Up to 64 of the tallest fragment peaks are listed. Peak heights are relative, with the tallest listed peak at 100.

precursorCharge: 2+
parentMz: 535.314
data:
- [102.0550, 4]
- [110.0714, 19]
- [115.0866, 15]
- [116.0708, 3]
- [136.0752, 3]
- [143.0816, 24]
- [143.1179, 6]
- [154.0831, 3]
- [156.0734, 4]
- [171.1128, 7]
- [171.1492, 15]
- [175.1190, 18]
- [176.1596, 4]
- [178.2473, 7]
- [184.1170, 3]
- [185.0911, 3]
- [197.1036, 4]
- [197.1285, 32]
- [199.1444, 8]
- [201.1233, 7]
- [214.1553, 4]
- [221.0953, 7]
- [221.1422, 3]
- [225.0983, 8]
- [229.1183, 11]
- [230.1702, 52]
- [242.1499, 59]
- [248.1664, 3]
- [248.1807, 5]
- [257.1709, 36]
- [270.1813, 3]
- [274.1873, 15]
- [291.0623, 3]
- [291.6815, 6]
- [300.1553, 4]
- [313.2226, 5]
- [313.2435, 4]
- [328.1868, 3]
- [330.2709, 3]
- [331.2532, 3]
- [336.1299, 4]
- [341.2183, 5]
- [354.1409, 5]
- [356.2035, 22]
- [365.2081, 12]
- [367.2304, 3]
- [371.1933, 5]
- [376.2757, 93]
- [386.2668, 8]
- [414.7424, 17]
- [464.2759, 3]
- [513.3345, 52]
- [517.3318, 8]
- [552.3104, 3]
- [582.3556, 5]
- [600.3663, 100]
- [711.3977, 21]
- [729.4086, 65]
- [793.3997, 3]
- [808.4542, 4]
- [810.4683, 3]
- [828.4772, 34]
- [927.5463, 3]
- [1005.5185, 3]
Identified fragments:
102.0550: imm(E)
110.0714: imm(H)
115.0866: a2
143.0816: b2
143.1179: int. AV-CO
171.1128: int. AV
171.1492: int. VV-CO
197.1036: int. SH-CO
199.1444: int. VV
201.1233: int. VE-CO
214.1553: a3
225.0983: int. SH
229.1183: int. VE
230.1702: tag ion
242.1499: b3
270.1813: int. AVV
313.2226: a4
328.1868: int. VVE
336.1299: int. ESH-H2O
341.2183: b4
354.1409: int. ESH
356.2035: y4-H2O^2
365.2081: y4^2
376.2757: y1
414.7424: y5^2
464.2759: y6^2
513.3345: y2
582.3556: y3-H2O
600.3663: y3
711.3977: y4-H2O
729.4086: y4
810.4683: y5-H2O
828.4772: y5
927.5463: y6
Putative peptide: AAVVESHK[+229.1629]
Assignment confidence: 0.99
Alternative assignments: n/a
Modifications: a TMT 6/10/11-plex tag on K8 | Calculated monoisotopic mass: 1068.6130 Da | Explained intensity: 77% | Bond coverage: 6 of 7 | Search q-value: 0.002 | From protein: Glutathione reductase, mitochondrial (GSR, P00390) | Precursor neutral mass: 1068.613 Da | Order not fixed by the main ion series: none

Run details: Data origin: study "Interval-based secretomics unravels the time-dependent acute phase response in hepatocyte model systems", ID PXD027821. This one is from Homo sapiens. The digest was prepared with trypsin. MS/MS acquired on Q Exactive.